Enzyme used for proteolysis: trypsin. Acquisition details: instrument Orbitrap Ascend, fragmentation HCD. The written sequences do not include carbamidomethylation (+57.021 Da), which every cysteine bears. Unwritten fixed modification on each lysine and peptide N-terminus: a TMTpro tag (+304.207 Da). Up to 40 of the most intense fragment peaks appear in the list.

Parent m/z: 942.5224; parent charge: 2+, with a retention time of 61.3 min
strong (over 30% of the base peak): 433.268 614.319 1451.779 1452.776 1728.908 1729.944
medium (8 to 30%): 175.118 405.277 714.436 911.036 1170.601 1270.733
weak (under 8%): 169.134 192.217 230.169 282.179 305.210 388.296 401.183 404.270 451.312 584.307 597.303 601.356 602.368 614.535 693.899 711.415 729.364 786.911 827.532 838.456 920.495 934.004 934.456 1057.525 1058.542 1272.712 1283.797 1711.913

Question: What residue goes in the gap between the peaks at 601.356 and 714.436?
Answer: It works out to 113.080, which fits leucine or isoleucine (L/I) (residue mass 113.084).

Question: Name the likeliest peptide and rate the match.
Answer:
- QPAIISQLDPVNER	99%

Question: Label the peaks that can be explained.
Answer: y1 (175.118), PAI internal (282.179), intact tag (305.210), y3-NH3 (401.183), a1 (405.277), b1 (433.268), y5-NH3 (597.303), b3 (601.356), y5 (614.319), b4 (714.436), y6 (729.364), b5 (827.532), parent-NH3++ (934.004), y9 (1057.525), y10 (1170.601), b9 (1270.733), y13 (1451.779), y13 isotope (1452.776)

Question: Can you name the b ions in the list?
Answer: b1, b3, b4, b5 and b9.

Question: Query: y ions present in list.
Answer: y1, y5, y6, y9, y10 and y13.

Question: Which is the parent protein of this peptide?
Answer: ATP-dependent RNA helicase A (DHX9, Q08211, Homo sapiens), residues 1117 to 1130.

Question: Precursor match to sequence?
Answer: With a calculated m/z of 942.5291, the error comes to -7.1 ppm.